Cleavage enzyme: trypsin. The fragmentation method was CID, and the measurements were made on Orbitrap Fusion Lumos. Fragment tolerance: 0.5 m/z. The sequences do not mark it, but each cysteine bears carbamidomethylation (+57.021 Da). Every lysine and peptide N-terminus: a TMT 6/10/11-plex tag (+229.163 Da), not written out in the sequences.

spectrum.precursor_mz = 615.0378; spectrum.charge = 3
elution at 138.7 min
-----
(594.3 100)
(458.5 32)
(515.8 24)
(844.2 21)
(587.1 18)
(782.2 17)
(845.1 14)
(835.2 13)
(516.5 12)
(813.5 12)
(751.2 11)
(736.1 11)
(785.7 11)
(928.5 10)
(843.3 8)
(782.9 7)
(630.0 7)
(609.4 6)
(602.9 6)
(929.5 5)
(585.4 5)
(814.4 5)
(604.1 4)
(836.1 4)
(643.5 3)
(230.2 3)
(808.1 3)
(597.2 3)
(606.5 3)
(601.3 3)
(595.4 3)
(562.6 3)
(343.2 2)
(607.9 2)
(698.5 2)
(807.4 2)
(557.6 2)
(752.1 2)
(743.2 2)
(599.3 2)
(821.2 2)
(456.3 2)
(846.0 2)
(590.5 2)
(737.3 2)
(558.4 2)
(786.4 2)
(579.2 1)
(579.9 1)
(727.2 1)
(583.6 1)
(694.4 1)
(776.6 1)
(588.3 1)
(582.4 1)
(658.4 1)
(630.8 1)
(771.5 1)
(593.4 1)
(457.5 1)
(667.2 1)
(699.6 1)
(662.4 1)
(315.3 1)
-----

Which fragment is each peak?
{"y_6++": 458.5, "y_7++ +D": 515.8, "y_9++ +LD": 630.0, "y_11++ +IE": 751.2, "b_1 +I": 343.2, "b_3 +IE": 585.4, "b_4 +L": 698.5, "b_5 +D": 813.5, "b_6 +D": 928.5, "b_7++ +K": 643.5, "b_9++ +GQ": 736.1, "b_10++ +V": 785.7, "b_11++ +V": 835.2, "b_4 isotope": 699.6, "b_5 isotope": 814.4, "b_6 isotope": 929.5}

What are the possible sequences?
IIELDDKGQVVR
Estimated probability: 0.99
Competing matches: none close

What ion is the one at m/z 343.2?
For m/z 343.2, the assignment is b_1: the first residue (I), charge 1+.

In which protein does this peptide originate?
Gamma-butyrobetaine dioxygenase (Bbox1, Q9QZU7), residues 277 to 288.